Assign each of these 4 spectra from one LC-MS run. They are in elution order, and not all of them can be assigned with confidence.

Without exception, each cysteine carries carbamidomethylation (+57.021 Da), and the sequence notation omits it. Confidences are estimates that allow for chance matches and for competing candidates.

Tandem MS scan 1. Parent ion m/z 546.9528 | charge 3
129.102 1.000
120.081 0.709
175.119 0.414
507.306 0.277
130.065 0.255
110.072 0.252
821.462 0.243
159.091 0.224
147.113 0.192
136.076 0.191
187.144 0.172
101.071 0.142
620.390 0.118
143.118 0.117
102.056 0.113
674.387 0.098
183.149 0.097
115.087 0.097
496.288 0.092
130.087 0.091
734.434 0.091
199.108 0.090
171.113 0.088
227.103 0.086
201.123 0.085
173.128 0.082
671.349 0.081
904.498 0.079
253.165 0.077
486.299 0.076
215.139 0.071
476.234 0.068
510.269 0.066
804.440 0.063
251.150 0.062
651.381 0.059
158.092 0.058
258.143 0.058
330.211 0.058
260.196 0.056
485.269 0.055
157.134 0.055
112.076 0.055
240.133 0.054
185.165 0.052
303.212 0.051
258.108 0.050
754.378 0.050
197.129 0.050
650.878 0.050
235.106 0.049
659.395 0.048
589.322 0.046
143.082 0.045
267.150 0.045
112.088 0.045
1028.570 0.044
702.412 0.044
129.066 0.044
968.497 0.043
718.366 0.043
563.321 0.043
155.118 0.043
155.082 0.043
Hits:
1. KVAADWM(+15.99)SNLGFKR [99%]
Protein match: Formin-like protein 1 (FMNL1, O95466) | Organism: Homo sapiens | Order not shown by the fragments: K1-D5, G11-F12
Ions assigned:
ion	m/z
immonium R-NH3	112.09
immonium F	120.08
y_1-NH3+	158.09
immonium W	159.09
y_1+	175.12
int(AAD)	258.11
y_2+	303.21
y_8-NH3++	476.23
b_5+	485.27
y_4+	507.31
y_5+	620.39
b_6+	671.35
y_6+	734.43
y_7-NH3+	804.44
y_7+	821.46
y_8-CH4SO+	904.50
y_8+	968.50

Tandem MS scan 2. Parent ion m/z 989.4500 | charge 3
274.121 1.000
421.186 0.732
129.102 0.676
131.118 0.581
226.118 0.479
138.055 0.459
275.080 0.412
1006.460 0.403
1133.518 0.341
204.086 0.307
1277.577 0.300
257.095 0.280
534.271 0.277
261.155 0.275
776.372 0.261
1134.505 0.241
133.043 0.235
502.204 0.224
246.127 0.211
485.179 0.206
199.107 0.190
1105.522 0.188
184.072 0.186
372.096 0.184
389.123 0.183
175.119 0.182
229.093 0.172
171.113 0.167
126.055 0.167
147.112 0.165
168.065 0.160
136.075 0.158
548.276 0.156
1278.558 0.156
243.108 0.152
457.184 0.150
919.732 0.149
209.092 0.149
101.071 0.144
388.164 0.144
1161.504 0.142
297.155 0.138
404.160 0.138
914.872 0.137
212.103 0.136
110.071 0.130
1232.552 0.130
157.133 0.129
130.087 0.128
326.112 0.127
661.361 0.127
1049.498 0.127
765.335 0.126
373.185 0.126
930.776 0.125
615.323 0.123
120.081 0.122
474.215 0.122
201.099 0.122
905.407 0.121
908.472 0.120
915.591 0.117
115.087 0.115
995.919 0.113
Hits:
1. LCNNPTPQFGGKDCVGDVTENQICNK with an M+1 precursor [90%]
Protein match: Thrombospondin-1 (THBS1, P07996) | Organism: Homo sapiens | Order not shown by the fragments: L1-C2, P5-T6, P7-V15, G16-D17, N21-Q22
Ions assigned:
ion	m/z
immonium Q	101.07
immonium F	120.08
y_1-H2O+	129.10
y_1-NH3+	130.09
immonium C(cam)	133.04
y_1+	147.11
a_2+	246.13
y_2+	261.16
b_2+	274.12
int(PQF)	373.19
b_3+	388.16
int(CNN)	389.12
y_3-NH3+	404.16
y_3+	421.19
a_4+	474.22
b_4-NH3+	485.18
b_4+	502.20
y_4+	534.27
int(PQFGGK)	615.32
y_6+	776.37
y_7+	905.41
y_8+	1006.46
y_9+	1105.52
y_20++	1133.52
y_22++	1232.55
y_11+	1277.58

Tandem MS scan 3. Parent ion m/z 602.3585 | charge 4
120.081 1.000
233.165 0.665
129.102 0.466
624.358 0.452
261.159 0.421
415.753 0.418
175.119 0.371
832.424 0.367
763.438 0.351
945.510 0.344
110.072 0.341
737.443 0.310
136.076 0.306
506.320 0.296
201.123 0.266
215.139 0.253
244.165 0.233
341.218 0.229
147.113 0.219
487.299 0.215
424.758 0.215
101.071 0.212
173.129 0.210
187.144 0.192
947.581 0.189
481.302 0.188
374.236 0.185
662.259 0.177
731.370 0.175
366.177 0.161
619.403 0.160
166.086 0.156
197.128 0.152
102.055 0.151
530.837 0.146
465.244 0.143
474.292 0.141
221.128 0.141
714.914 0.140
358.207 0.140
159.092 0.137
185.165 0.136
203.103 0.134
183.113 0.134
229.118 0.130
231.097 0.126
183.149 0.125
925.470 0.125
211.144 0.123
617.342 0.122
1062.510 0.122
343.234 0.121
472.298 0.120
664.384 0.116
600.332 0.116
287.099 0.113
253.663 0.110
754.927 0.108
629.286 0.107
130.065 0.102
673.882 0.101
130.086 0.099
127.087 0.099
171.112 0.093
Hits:
1. RLVHLQTLVLN(+0.98)GNPLLHAQLR [80%]
2. RLVHLQTLVLNGN(+0.98)PLLHAQLR [20%]
These differ only in where the modification sits.
Protein match: Protein flightless-1 homolog (FLII, Q13045) | Organism: Homo sapiens
Ions assigned (first sequence):
ion	m/z
immonium Q	101.07
immonium H	110.07
b_2-NH3++	127.09
y_1+	175.12
b_4++	253.66
int(N(+0.98)GN)	287.10
b_6++	374.24
b_7-H2O++	415.75
b_7++	424.76
b_8-H2O++	472.30
y_8++	474.29
b_8++	481.30
y_4+	487.30
b_4+	506.32
b_9++	530.84
y_11++	617.34
b_5+	619.40
y_5+	624.36
b_18+++	664.38
y_12++	673.88
y_6+	737.44
y_8+	947.58

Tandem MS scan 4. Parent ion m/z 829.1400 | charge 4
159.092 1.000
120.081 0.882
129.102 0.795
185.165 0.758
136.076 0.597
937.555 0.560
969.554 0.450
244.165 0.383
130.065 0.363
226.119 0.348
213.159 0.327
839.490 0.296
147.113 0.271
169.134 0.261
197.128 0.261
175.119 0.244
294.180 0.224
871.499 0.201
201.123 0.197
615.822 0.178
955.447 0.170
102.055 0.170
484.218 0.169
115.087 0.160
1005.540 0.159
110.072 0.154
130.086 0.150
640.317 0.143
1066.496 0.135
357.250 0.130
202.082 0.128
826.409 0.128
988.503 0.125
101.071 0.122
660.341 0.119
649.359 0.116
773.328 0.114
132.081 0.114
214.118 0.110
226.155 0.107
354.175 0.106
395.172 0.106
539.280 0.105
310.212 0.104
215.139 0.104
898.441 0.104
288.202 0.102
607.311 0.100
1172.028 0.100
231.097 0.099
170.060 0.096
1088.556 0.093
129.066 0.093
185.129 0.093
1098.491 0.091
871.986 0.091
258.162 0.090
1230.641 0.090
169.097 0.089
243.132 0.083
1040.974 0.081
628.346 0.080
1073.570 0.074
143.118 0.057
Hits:
1. IVGDWTEGLFN(+0.98)ACGCDKQEFQDAWKLPK [75%]
2. IVGDWTEGLFNACGCDKQ(+0.98)EFQDAWKLPK [5%]
3. IVGDWTEGLFNACGCDKQEFQ(+0.98)DAWKLPK [5%]
These differ only in where the modification sits.
Protein match: NADPH oxidase 2 (CYBB, P04839) | Organism: Homo sapiens
Ions assigned (first sequence):
ion	m/z
immonium Q	101.07
immonium E	102.06
immonium F	120.08
y_1-H2O+	129.10
y_1-NH3+	130.09
y_1+	147.11
immonium W	159.09
a_2+	185.17
b_2+	213.16
y_2-H2O+	226.16
y_2+	244.17
y_3+	357.25
y_17++	1040.97
y_18++	1098.49
y_19++	1172.03

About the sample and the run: The analysed material came from Homo sapiens. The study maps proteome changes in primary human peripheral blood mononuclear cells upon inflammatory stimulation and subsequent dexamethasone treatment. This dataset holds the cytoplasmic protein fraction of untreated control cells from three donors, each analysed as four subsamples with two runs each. Sample conditions: material: peripheral blood mononuclear cells; treatment: untreated control; extract: cytoplasmic proteins; method: LC-MS/MS, Q Exactive. Digestion was done with trypsin. Fragmentation by HCD.